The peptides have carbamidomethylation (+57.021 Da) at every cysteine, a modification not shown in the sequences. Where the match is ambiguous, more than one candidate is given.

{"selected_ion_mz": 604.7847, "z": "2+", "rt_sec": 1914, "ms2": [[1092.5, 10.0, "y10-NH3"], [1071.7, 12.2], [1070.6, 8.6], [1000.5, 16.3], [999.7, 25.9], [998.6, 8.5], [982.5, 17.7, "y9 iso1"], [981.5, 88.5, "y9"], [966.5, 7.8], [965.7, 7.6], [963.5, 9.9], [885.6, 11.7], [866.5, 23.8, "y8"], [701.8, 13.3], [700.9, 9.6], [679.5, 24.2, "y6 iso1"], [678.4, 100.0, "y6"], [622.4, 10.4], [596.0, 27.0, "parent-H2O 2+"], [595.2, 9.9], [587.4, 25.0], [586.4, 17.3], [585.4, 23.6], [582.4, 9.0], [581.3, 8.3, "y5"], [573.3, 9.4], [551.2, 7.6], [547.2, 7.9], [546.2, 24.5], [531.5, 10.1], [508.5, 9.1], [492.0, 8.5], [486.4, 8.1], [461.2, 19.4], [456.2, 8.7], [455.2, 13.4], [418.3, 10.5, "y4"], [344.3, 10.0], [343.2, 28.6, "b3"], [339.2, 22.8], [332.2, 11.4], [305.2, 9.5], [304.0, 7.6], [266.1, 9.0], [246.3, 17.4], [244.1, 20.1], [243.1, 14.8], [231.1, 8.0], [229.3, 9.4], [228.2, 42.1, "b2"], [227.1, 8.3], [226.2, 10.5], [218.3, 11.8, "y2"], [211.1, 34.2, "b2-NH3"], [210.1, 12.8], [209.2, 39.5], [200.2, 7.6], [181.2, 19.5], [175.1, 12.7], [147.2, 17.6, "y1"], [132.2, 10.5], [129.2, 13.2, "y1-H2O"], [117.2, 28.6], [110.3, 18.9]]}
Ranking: {"VQDGMPYAEAK": "99%"}
Modifications: none
Monoisotopic mass: 1207.5543 Da
Mass error: +0.4 ppm
Matched intensity: 41%
Bond coverage: 7 of 10
Organism: Methylorubrum extorquens
Measured neutral mass: 1207.555 Da

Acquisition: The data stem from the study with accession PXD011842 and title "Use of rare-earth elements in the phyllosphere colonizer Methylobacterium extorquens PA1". Organism(s): Methylorubrum extorquens PA1. Recorded for this sample: strain: PA1; material: bacterial cells. Protein cleavage by trypsin. MS/MS on Orbitrap Fusion, fragmentation by HCD. Expect fragment mass errors of up to 0.5 m/z.